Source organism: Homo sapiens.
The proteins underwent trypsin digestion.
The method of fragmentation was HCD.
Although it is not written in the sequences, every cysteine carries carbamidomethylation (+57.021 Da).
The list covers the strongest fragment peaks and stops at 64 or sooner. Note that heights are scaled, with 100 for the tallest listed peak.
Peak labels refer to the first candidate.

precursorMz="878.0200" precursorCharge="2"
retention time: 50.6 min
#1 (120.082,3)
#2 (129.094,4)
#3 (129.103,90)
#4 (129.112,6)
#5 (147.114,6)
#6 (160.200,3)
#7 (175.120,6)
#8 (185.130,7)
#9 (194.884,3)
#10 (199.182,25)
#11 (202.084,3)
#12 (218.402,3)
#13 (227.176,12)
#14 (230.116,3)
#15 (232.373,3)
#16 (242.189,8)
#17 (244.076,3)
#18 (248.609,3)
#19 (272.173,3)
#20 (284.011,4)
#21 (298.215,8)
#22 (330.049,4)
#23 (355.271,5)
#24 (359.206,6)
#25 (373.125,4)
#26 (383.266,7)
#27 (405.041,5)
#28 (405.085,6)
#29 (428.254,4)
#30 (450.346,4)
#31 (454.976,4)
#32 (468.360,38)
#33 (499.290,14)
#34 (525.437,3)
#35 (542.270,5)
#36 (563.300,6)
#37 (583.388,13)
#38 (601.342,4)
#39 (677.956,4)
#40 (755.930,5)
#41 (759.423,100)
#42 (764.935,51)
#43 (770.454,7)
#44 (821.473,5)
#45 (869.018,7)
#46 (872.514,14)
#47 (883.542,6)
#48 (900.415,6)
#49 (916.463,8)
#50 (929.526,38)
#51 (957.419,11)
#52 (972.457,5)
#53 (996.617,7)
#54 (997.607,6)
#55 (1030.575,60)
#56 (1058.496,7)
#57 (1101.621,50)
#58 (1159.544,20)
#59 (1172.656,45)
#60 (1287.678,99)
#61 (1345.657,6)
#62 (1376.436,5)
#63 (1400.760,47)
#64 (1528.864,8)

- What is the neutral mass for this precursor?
  Result 1754.025 Da; calc: (m/z − 1.00728) × 2.

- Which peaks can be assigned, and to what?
  175.120 = y1 +R, 563.300 = y4 +TTW, 759.423 = y6 +PV, 872.514 = y7 +I, 929.526 = y8 +G, 1030.575 = y9 +T, 1101.621 = y10 +A, 1172.656 = y11 +A, 1287.678 = y12 +D, 1400.760 = y13 +I, 1528.864 = y14 +K, 764.935 = y14++, 821.473 = y15++ +I, 227.176 = b2 +LI, 355.271 = b3 +K, 468.360 = b4 +I, 583.388 = b5 +D, 883.542 = b9, 996.617 = b10 +I, 755.930 = y14-H2O++, 450.346 = b4-H2O, 199.182 = a2, 869.018 = p-H2O++, 230.116 = int(ATG), 242.189 = int(IK), 428.254 = int(KIDA)

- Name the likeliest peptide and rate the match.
  LIKIDAATGIPVTTWR
P(correct): 0.99
Not ruled out: none

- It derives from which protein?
  Fermitin family homolog 1 (FERMT1, Q9BQL6), residues 590 to 605.

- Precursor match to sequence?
  Theory gives m/z 878.0118; the error is then +9.3 ppm.